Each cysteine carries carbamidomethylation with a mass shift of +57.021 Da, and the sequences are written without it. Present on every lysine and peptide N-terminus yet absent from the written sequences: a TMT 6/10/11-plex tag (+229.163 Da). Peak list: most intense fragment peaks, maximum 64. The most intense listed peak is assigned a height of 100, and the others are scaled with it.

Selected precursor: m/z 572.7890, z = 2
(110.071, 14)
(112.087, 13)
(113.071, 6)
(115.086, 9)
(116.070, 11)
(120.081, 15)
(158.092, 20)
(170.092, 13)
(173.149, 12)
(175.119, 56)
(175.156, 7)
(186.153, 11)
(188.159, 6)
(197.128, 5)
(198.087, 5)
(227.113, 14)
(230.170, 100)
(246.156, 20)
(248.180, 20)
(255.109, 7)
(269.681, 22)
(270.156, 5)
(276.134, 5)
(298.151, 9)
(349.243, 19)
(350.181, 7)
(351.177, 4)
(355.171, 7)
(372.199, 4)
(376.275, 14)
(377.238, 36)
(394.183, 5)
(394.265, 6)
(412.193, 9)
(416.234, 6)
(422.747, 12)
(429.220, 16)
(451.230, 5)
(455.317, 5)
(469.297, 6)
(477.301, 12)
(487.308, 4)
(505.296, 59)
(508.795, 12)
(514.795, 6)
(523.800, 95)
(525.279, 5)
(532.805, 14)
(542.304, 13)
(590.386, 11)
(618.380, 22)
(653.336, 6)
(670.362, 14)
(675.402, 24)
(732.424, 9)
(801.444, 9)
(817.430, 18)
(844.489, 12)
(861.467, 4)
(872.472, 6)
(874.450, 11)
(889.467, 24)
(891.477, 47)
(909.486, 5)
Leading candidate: FQLGGS(ph)AR, probability 99%
Elemental formula: C44[13C]4H79N13[15N]O16P
Mass error: -0.5 ppm
Bonds covered: 7 of 7
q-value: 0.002
Protein match: UPF0696 protein C11orf68 (C11orf68, Q9H3H3)
Organism: Homo sapiens
Observed mass: 1143.563 Da
Stretches of unproven order: none
Peak identities:
(110.071, 14) (unassigned)
(112.087, 13) (imm R-NH3)
(113.071, 6) (unassigned)
(115.086, 9) (unassigned)
(116.070, 11) (unassigned)
(120.081, 15) (imm F)
(158.092, 20) (y1-NH3+)
(170.092, 13) (unassigned)
(173.149, 12) (unassigned)
(175.119, 56) (y1+)
(175.156, 7) (unassigned)
(186.153, 11) (unassigned)
(188.159, 6) (unassigned)
(197.128, 5) (unassigned)
(198.087, 5) (unassigned)
(227.113, 14) (unassigned)
(230.170, 100) (intact tag)
(246.156, 20) (y2+)
(248.180, 20) (unassigned)
(255.109, 7) (unassigned)
(269.681, 22) (unassigned)
(270.156, 5) (unassigned)
(276.134, 5) (unassigned)
(298.151, 9) (unassigned)
(349.243, 19) (a1+)
(350.181, 7) (unassigned)
(351.177, 4) (unassigned)
(355.171, 7) (unassigned)
(372.199, 4) (y4-H3PO4+)
(376.275, 14) (unassigned)
(377.238, 36) (b1+)
(394.183, 5) (unassigned)
(394.265, 6) (unassigned)
(412.193, 9) (unassigned)
(416.234, 6) (unassigned)
(422.747, 12) (unassigned)
(429.220, 16) (y5-H3PO4+)
(451.230, 5) (unassigned)
(455.317, 5) (unassigned)
(469.297, 6) (unassigned)
(477.301, 12) (a2+)
(487.308, 4) (unassigned)
(505.296, 59) (b2+)
(508.795, 12) (unassigned)
(514.795, 6) (unassigned)
(523.800, 95) (precursor-H3PO4++)
(525.279, 5) (unassigned)
(532.805, 14) (unassigned)
(542.304, 13) (y6-H3PO4+)
(590.386, 11) (a3+)
(618.380, 22) (b3+)
(653.336, 6) (unassigned)
(670.362, 14) (y7-H3PO4+)
(675.402, 24) (b4+)
(732.424, 9) (b5+)
(801.444, 9) (b6-H3PO4+)
(817.430, 18) (unassigned)
(844.489, 12) (unassigned)
(861.467, 4) (unassigned)
(872.472, 6) (unassigned)
(874.450, 11) (unassigned)
(889.467, 24) (unassigned)
(891.477, 47) (unassigned)
(909.486, 5) (unassigned)

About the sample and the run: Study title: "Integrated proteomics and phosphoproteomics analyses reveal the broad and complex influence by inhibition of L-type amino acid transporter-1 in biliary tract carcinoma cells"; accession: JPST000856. This sample is of Homo sapiens origin. Sample details: strain: HuCCT1; material: biliary tract cancer cells; extract: IMAC phosphopeptide enrichment. Proteolysis: trypsin. The instrument was Q Exactive.